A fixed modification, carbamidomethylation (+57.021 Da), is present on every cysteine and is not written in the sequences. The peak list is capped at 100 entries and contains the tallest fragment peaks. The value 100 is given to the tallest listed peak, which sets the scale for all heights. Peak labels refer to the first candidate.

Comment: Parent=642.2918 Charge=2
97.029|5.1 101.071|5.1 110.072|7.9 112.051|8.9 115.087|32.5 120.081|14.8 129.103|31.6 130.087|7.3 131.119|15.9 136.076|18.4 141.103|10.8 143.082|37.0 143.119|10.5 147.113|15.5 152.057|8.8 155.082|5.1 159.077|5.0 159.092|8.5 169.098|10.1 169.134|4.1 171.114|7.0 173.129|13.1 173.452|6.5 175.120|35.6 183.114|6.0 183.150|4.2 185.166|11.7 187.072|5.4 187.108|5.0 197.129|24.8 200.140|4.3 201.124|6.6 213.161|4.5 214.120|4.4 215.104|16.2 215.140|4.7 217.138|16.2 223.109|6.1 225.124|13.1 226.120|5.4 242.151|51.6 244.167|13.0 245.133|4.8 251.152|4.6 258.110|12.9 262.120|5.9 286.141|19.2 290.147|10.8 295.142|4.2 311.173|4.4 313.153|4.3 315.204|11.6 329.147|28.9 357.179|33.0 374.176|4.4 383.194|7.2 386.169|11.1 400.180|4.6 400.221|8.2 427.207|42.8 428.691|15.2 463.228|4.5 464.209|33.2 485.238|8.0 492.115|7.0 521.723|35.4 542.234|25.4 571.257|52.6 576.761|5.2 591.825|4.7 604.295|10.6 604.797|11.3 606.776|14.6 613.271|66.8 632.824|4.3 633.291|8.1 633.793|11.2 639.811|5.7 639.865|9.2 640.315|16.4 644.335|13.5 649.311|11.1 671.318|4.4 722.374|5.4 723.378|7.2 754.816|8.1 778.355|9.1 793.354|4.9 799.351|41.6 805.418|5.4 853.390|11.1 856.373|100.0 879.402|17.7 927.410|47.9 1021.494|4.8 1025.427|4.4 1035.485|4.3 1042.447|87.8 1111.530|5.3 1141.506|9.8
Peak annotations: 175.12: y1 +R, 290.15: y2 +D, 427.21: y3 +H, 542.23: y4 +D, 613.27: y5 +A, 799.35: y6 +W, 400.18: y6^2, 856.37: y7 +G, 428.69: y7^2, 927.41: y8 +A, 464.21: y8^2, 1042.45: y9 +D, 521.72: y9^2, 1141.51: y10 +V, 571.26: y10^2, 606.78: y11^2 +A, 143.08: b2 +AA, 242.15: b3 +V, 357.18: b4 +D, 485.24: b6 +AG, 671.32: b7 +W, 115.09: a2, 633.29: precursor-H2O^2, 143.12: int AV-CO, 159.08: int DA-CO, 171.11: int AV, 187.07: int DA, 187.11: int VD-CO, 215.10: int VD, 286.14: int AVD, 110.07: imm(H), 159.09: imm(W), 633.79: precursor-H2O^2 M+1
Candidate: AAVDAGWADHDR
Estimated confidence: 99%
Other candidates: none
Modified residues: none | Theoretical neutral mass: 1282.5691 Da | Mass error: -0.0 ppm | Bonds covered: 11 of 11 | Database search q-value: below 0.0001 | Neutral mass: 1282.569 Da | Stretches of unproven order: none

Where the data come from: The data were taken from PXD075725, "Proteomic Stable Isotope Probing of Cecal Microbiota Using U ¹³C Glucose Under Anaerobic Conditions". Experimental condition: organism: mouse cecal microbiota; treatment: 100% U-13C glucose labelling; medium: deoxygenated M9 medium with 0.3 g/L sodium thioglycolate; setting: anaerobic incubation. Protease used: trypsin. Instrument and fragmentation method: Orbitrap Fusion Lumos, HCD.